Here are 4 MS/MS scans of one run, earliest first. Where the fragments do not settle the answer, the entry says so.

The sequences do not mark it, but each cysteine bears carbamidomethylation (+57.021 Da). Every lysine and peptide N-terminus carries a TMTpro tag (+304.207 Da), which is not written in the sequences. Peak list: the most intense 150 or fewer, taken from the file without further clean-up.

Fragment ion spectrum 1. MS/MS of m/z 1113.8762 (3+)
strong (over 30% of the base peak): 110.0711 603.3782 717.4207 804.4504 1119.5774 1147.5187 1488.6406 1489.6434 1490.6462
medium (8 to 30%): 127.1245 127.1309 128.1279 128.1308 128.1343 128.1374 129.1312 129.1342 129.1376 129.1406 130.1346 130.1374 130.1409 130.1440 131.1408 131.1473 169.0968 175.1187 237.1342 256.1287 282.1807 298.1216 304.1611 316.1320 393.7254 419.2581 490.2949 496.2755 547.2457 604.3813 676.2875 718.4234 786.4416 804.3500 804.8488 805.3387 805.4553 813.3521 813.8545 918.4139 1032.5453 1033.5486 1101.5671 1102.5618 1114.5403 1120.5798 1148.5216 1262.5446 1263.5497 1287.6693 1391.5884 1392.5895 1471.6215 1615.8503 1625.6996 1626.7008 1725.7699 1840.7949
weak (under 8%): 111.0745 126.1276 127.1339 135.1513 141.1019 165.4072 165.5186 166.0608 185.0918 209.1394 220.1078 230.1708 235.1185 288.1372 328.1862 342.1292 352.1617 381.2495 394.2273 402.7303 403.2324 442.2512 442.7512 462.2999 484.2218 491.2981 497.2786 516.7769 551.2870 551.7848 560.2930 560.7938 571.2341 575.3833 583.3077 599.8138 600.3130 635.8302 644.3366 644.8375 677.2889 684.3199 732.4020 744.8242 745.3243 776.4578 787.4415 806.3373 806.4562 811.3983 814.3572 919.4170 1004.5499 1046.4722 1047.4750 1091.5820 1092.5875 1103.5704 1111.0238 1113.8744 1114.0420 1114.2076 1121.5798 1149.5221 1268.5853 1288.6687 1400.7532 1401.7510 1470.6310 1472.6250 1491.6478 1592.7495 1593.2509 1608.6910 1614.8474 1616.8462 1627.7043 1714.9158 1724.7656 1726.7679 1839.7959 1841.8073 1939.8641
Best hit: NAINSPMSPALVDVHPEDTQLEENEER selected as M+1
ID confidence: confident, 99%
Fragment assignments:
- y1, 175.1187
- y2, 304.1611
- y4, 547.2457
- y5, 676.2875
- y7, 918.4139
- y8, 1046.4722
- y9, 1147.5187
- y10, 1262.5446
- y11, 1391.5884
- y12, 1488.6406
- y12²⁺, 744.8242
- y13, 1625.6996
- y13²⁺, 813.3521
- y14, 1724.7656
- y15, 1839.7959
- b1, 419.2581
- b2, 490.2949
- b3, 603.3782
- b4, 717.4207
- b5, 804.4504
- b7, 1032.5453
- b8, 1119.5774
- b10, 1287.6693
- b11, 1400.7532
- b13, 1614.8474
- y12-H2O, 1470.6310
- y12-NH3, 1471.6215
- y13-H2O²⁺, 804.3500
- b5-H2O, 786.4416
- b8-H2O, 1101.5671
- a2, 462.2999
- a3, 575.3833
- a5, 776.4578
- a7, 1004.5499
- a8, 1091.5820
- int PA-CO, 141.1019
- int PA, 169.0968
- int SP, 185.0918
- int VH-CO, 209.1394
- int HP, 235.1185
- int VH, 237.1342
- int SPA, 256.1287
- int PAL, 282.1807
- int SPM-H2O, 298.1216
- int SPM, 316.1320
- int LVD, 328.1862
- int PED, 342.1292
- int DVH, 352.1617
- int PALV, 381.2495
- int PMSPA, 484.2218
- int PALVD, 496.2755
- int PEDTQ, 571.2341
- int PEDTQL, 684.3199
- imm. H, 110.0711
- reporter, 126.1276
- reporter, 127.1245
- reporter, 127.1309
- reporter, 127.1339
- reporter, 128.1279
- reporter, 128.1308
- reporter, 128.1343
- reporter, 128.1374
- reporter, 129.1312
- reporter, 129.1342
- reporter, 129.1376
- reporter, 129.1406
- reporter, 130.1346
- reporter, 130.1374
- reporter, 130.1409
- reporter, 130.1440
- reporter, 131.1408
- reporter, 131.1473
- reporter, 135.1513
- imm. H M+1, 111.0745
- b2 M+1, 491.2981
- int PALVD M+1, 497.2786
- b3 M+1, 604.3813
- y5 M+1, 677.2889
- b4 M+1, 718.4234
- y12²⁺ M+1, 745.3243
- b5-H2O M+1, 787.4415
- y13-H2O²⁺ M+1, 804.8488
- b5 M+1, 805.4553
- b5 M+2, 806.4562
- y13²⁺ M+1, 813.8545
- y13²⁺ M+2, 814.3572
- y7 M+1, 919.4170
- b7 M+1, 1033.5486
- y8 M+1, 1047.4750
- a8 M+1, 1092.5875
- b8-H2O M+1, 1102.5618
- b8-H2O M+2, 1103.5704
- b8 M+1, 1120.5798
- b8 M+2, 1121.5798
- y9 M+1, 1148.5216
- y9 M+2, 1149.5221
- y10 M+1, 1263.5497
- b10 M+1, 1288.6687
- y11 M+1, 1392.5895
- b11 M+1, 1401.7510
- y12-NH3 M+1, 1472.6250
- y12 M+1, 1489.6434
- y12 M+2, 1490.6462
- y12 M+3, 1491.6478
- b13 M+1, 1615.8503
- b13 M+2, 1616.8462
- y13 M+1, 1626.7008
- y13 M+2, 1627.7043
- y14 M+1, 1725.7699
- y14 M+2, 1726.7679
- y15 M+1, 1840.7949
- y15 M+2, 1841.8073

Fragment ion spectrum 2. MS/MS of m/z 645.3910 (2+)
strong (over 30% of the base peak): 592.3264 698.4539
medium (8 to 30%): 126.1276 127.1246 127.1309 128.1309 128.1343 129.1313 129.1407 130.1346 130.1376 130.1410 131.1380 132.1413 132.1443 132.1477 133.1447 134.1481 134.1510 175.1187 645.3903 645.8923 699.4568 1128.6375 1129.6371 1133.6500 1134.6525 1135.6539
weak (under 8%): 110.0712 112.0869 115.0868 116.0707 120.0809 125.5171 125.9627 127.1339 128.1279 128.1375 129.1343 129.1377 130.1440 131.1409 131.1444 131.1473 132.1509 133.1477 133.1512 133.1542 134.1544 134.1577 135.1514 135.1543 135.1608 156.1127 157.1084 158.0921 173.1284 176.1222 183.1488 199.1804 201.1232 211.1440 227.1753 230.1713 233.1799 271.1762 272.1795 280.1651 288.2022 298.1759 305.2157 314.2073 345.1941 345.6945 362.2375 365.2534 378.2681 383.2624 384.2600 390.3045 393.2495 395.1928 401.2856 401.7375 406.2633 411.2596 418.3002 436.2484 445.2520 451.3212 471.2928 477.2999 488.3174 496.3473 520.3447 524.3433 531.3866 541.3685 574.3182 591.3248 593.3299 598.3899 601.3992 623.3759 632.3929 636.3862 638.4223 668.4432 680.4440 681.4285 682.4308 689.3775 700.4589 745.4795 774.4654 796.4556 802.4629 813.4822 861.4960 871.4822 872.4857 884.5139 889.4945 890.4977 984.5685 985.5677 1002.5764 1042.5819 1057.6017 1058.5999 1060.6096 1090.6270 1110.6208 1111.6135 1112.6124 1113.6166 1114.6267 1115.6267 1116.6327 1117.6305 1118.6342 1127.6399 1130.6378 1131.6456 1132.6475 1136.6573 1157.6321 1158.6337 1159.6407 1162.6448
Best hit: TADPLSLLR
ID confidence: confident, 99%
Fragment assignments:
- y1, 175.1187
- y2, 288.2022
- y3, 401.2856
- y4, 488.3174
- y5, 601.3992
- y6, 698.4539
- y7, 813.4822
- y8, 884.5139
- b1, 406.2633
- b2, 477.2999
- b3, 592.3264
- b4, 689.3775
- b5, 802.4629
- b6, 889.4945
- b7, 1002.5764
- y1-H2O, 157.1084
- y1-NH3, 158.0921
- y2-NH3, 271.1762
- y3-NH3, 384.2600
- y4-NH3, 471.2928
- y6-H2O, 680.4440
- y6-NH3, 681.4285
- y7-NH3, 796.4556
- b3-H2O, 574.3182
- b6-H2O, 871.4822
- b7-H2O, 984.5685
- a1, 378.2681
- a5, 774.4654
- a6, 861.4960
- p-H2O²⁺, 636.3862
- p²⁺, 645.3903
- int LS-CO, 173.1284
- int PL-CO, 183.1488
- int LL-CO, 199.1804
- int LS, 201.1232
- int PL, 211.1440
- int LL, 227.1753
- int PLS-H2O, 280.1651
- int PLS, 298.1759
- int LSL, 314.2073
- int PLSL, 411.2596
- int PLSLL, 524.3433
- imm. R-NH3, 112.0869
- intact tag, 305.2157
- reporter, 126.1276
- reporter, 127.1246
- reporter, 127.1309
- reporter, 127.1339
- reporter, 128.1279
- reporter, 128.1309
- reporter, 128.1343
- reporter, 128.1375
- reporter, 129.1313
- reporter, 129.1343
- reporter, 129.1377
- reporter, 129.1407
- reporter, 130.1346
- reporter, 130.1376
- reporter, 130.1410
- reporter, 130.1440
- reporter, 131.1380
- reporter, 131.1409
- reporter, 131.1444
- reporter, 131.1473
- reporter, 132.1413
- reporter, 132.1443
- reporter, 132.1477
- reporter, 132.1509
- reporter, 133.1447
- reporter, 133.1477
- reporter, 133.1512
- reporter, 133.1542
- reporter, 134.1481
- reporter, 134.1510
- reporter, 134.1544
- reporter, 134.1577
- reporter, 135.1514
- reporter, 135.1543
- reporter, 135.1608
- y1 M+1, 176.1222
- y2-NH3 M+1, 272.1795
- b3 M+1, 593.3299
- p²⁺ M+1, 645.8923
- y6-NH3 M+1, 682.4308
- y6 M+1, 699.4568
- y6 M+2, 700.4589
- b6-H2O M+1, 872.4857
- b6 M+1, 890.4977

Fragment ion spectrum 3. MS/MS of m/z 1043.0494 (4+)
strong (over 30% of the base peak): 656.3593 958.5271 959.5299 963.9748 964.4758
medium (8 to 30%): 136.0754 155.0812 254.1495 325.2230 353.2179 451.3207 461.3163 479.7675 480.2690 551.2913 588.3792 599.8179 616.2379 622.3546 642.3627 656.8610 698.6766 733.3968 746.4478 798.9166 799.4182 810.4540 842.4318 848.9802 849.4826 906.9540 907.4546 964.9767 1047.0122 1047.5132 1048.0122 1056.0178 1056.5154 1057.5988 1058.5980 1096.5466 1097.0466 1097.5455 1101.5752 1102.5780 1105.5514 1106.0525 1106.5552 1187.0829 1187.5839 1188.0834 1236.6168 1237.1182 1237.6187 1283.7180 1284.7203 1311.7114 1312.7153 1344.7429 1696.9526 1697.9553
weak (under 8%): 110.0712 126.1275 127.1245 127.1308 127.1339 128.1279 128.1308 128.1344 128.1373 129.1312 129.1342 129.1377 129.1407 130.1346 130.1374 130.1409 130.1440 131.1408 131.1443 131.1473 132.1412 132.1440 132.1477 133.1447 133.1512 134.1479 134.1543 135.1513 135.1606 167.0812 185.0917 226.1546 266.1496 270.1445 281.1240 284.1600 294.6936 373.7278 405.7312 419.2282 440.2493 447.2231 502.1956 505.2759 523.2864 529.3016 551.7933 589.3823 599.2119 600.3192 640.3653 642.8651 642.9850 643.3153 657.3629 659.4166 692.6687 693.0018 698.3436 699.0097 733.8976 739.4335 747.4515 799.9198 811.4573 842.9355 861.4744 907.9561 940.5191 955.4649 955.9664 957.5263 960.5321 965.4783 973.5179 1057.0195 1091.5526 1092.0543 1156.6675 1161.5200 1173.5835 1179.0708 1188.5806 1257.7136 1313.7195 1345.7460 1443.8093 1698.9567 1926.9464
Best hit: RPHDYQPLPGMSENPSVYVPGVVSTVVPDSAHK selected as M+1
ID confidence: confident, 99%
Fragment assignments:
- y1, 451.3207
- y2, 588.3792
- y2²⁺, 294.6936
- y3, 659.4166
- y4, 746.4478
- y4²⁺, 373.7278
- y5, 861.4744
- y6, 958.5271
- y6²⁺, 479.7675
- y7, 1057.5988
- y7²⁺, 529.3016
- y8, 1156.6675
- y9, 1257.7136
- y10, 1344.7429
- y11, 1443.8093
- y14, 1696.9526
- y14²⁺, 848.9802
- b1, 461.3163
- b4, 810.4540
- b4²⁺, 405.7312
- b5, 973.5179
- b6, 1101.5752
- b6²⁺, 551.2913
- b7²⁺, 599.8179
- b8, 1311.7114
- b8²⁺, 656.3593
- b10²⁺, 733.3968
- b11²⁺, 798.9166
- b12²⁺, 842.4318
- b13²⁺, 906.9540
- b14, 1926.9464
- b14²⁺, 963.9748
- b14³⁺, 642.9850
- b16²⁺, 1056.0178
- b17²⁺, 1105.5514
- b18²⁺, 1187.0829
- b19²⁺, 1236.6168
- y6-H2O, 940.5191
- b14-NH3²⁺, 955.4649
- b16-H2O²⁺, 1047.0122
- b17-H2O²⁺, 1096.5466
- a8, 1283.7180
- int PG, 155.0812
- int PS-H2O, 167.0812
- int PS, 185.0917
- int VPG, 254.1495
- int PSV-H2O, 266.1496
- int PSV, 284.1600
- int VPGV, 353.2179
- int PGVVS, 440.2493
- int PSVY, 447.2231
- int PGMSE, 502.1956
- int PGMSEN, 616.2379
- imm. H, 110.0712
- imm. Y, 136.0754
- reporter, 126.1275
- reporter, 127.1245
- reporter, 127.1308
- reporter, 127.1339
- reporter, 128.1279
- reporter, 128.1308
- reporter, 128.1344
- reporter, 128.1373
- reporter, 129.1312
- reporter, 129.1342
- reporter, 129.1377
- reporter, 129.1407
- reporter, 130.1346
- reporter, 130.1374
- reporter, 130.1409
- reporter, 130.1440
- reporter, 131.1408
- reporter, 131.1443
- reporter, 131.1473
- reporter, 132.1412
- reporter, 132.1440
- reporter, 132.1477
- reporter, 133.1447
- reporter, 133.1512
- reporter, 134.1479
- reporter, 134.1543
- reporter, 135.1513
- reporter, 135.1606
- y6²⁺ M+1, 480.2690
- b6²⁺ M+1, 551.7933
- y2 M+1, 589.3823
- b7²⁺ M+1, 600.3192
- b14³⁺ M+1, 643.3153
- b8²⁺ M+1, 656.8610
- b8²⁺ M+2, 657.3629
- b10²⁺ M+1, 733.8976
- y4 M+1, 747.4515
- b11²⁺ M+1, 799.4182
- b11²⁺ M+2, 799.9198
- b4 M+1, 811.4573
- b12²⁺ M+1, 842.9355
- y14²⁺ M+1, 849.4826
- b13²⁺ M+1, 907.4546
- b13²⁺ M+2, 907.9561
- b14-NH3²⁺ M+1, 955.9664
- y6 M+1, 959.5299
- y6 M+2, 960.5321
- b14²⁺ M+1, 964.4758
- b14²⁺ M+2, 964.9767
- b14²⁺ M+3, 965.4783
- b16-H2O²⁺ M+1, 1047.5132
- b16-H2O²⁺ M+2, 1048.0122
- b16²⁺ M+1, 1056.5154
- b16²⁺ M+2, 1057.0195
- y7 M+1, 1058.5980
- b17-H2O²⁺ M+1, 1097.0466
- b17-H2O²⁺ M+2, 1097.5455
- b6 M+1, 1102.5780
- b17²⁺ M+1, 1106.0525
- b17²⁺ M+2, 1106.5552
- b18²⁺ M+1, 1187.5839
- b18²⁺ M+2, 1188.0834
- b18²⁺ M+3, 1188.5806
- b19²⁺ M+1, 1237.1182
- b19²⁺ M+2, 1237.6187
- a8 M+1, 1284.7203
- b8 M+1, 1312.7153
- b8 M+2, 1313.7195
- y10 M+1, 1345.7460
- y14 M+1, 1697.9553
- y14 M+2, 1698.9567

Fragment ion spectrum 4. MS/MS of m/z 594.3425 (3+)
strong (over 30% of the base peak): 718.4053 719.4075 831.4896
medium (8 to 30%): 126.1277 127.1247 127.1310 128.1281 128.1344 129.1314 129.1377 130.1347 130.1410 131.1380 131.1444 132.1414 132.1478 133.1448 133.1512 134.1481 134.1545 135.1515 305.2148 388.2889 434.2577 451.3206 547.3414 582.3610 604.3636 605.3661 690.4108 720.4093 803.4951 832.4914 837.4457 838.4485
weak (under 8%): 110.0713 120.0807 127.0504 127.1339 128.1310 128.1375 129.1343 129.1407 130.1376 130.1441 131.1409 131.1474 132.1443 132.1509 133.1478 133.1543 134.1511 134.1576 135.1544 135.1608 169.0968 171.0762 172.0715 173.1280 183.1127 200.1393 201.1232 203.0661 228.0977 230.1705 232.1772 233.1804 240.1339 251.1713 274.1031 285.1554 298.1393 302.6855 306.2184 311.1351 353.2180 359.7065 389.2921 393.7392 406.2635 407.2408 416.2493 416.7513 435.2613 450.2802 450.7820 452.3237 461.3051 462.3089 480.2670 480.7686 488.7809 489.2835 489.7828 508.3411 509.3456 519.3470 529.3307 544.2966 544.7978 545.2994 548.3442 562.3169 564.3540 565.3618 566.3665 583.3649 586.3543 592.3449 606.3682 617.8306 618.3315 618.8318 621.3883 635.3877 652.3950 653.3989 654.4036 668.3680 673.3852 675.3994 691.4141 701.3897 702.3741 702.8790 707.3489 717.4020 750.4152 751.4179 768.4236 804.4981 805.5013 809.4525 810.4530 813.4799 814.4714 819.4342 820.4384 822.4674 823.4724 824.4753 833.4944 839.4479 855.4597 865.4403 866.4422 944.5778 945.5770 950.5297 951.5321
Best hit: EIGNIIS[Dehydrated]DAMK
ID confidence: likely, 70%
Close rivals: EIGNIISD[Dehydrated]AMK - unlikely, 20%
Fragment assignments (top candidate):
- y1, 451.3206
- y2, 582.3610
- y3, 653.3989
- y4, 768.4236
- y5, 837.4457
- y6, 950.5297
- b1, 434.2577
- b2, 547.3414
- b3, 604.3636
- b4, 718.4053
- b5, 831.4896
- b6, 944.5778
- y2-H2O, 564.3540
- y3-H2O, 635.3877
- y4-H2O, 750.4152
- y5-H2O, 819.4342
- b2-H2O, 529.3307
- b3-H2O, 586.3543
- b5-H2O, 813.4799
- b5-NH3, 814.4714
- a1, 406.2635
- a2, 519.3470
- a4, 690.4108
- a5, 803.4951
- int GN, 172.0715
- int IS[Dehydrated], 183.1127
- int IGN, 285.1554
- int IS[Dehydrated]D, 298.1393
- intact tag, 305.2148
- reporter, 126.1277
- reporter, 127.1247
- reporter, 127.1310
- reporter, 127.1339
- reporter, 128.1281
- reporter, 128.1310
- reporter, 128.1344
- reporter, 128.1375
- reporter, 129.1314
- reporter, 129.1343
- reporter, 129.1377
- reporter, 129.1407
- reporter, 130.1347
- reporter, 130.1376
- reporter, 130.1410
- reporter, 130.1441
- reporter, 131.1380
- reporter, 131.1409
- reporter, 131.1444
- reporter, 131.1474
- reporter, 132.1414
- reporter, 132.1443
- reporter, 132.1478
- reporter, 132.1509
- reporter, 133.1448
- reporter, 133.1478
- reporter, 133.1512
- reporter, 133.1543
- reporter, 134.1481
- reporter, 134.1511
- reporter, 134.1545
- reporter, 134.1576
- reporter, 135.1515
- reporter, 135.1544
- reporter, 135.1608
- intact tag M+1, 306.2184
- b1 M+1, 435.2613
- y1 M+1, 452.3237
- b2 M+1, 548.3442
- y2 M+1, 583.3649
- b3 M+1, 605.3661
- b3 M+2, 606.3682
- y3 M+1, 654.4036
- a4 M+1, 691.4141
- b4 M+1, 719.4075
- b4 M+2, 720.4093
- y4-H2O M+1, 751.4179
- a5 M+1, 804.4981
- a5 M+2, 805.5013
- b5 M+1, 832.4914
- b5 M+2, 833.4944
- y5 M+1, 838.4485
- y5 M+2, 839.4479
- b6 M+1, 945.5770
- y6 M+1, 951.5321

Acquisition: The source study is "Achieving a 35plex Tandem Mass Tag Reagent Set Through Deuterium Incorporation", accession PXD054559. organism=Homo sapiens. The sample: material: cells. Protein cleavage by trypsin. Fragmentation: HCD.